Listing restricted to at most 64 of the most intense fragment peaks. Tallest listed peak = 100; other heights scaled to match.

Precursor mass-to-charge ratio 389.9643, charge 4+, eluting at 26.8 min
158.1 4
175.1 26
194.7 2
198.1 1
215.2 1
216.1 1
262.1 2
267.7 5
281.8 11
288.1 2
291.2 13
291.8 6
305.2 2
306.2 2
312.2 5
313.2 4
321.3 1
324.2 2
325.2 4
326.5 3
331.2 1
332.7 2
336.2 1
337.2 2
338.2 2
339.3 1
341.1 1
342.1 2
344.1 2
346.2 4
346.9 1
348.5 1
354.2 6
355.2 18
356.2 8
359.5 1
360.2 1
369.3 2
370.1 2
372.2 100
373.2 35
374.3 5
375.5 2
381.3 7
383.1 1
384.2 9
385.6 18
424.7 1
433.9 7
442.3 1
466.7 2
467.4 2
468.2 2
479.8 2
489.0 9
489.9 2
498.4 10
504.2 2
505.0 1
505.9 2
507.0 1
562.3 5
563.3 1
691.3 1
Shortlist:
#1 K(tmtpro)EEVADPTAHR: probable, 95%
Formula: C60[13C]7H110N18[15N]2O22 | Calculated monoisotopic mass: 1555.8279 Da | Error: +0.1 ppm | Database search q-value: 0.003 | Protein match: KN motif and ankyrin repeat domain-containing protein 2 (KANK2, Q63ZY3) | Position in protein: 486-496 | Protein's organism: Homo sapiens | Precursor neutral mass: 1555.828 Da | Residues whose order the peaks leave open: K1-E2, A5-D6, P7-A9
Peak labels: 158.1 (y1-17); 175.1 (y1); 281.8 (b2^2); 291.2 (y5^2); 312.2 (y2); 346.2 (b3^2); 384.2 (y7^2); 385.6 (precursor-18^4); 433.9 (y8^2); 489.0 (b6^2); 498.4 (y9^2); 562.3 (b2); 563.3 (b2 M+1)

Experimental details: The sample derives from Homo sapiens. Experimental condition: strain: neuroblastoma cell line expressing inducible ALK-BirA*; material: cells; extract: streptavidin pull-down of biotinylated proteins. Proteins were cut into peptides with trypsin. Peptides were fragmented with CID and the spectra were recorded on Orbitrap Fusion Lumos. MS2 resolution: low (0.5 m/z tolerance).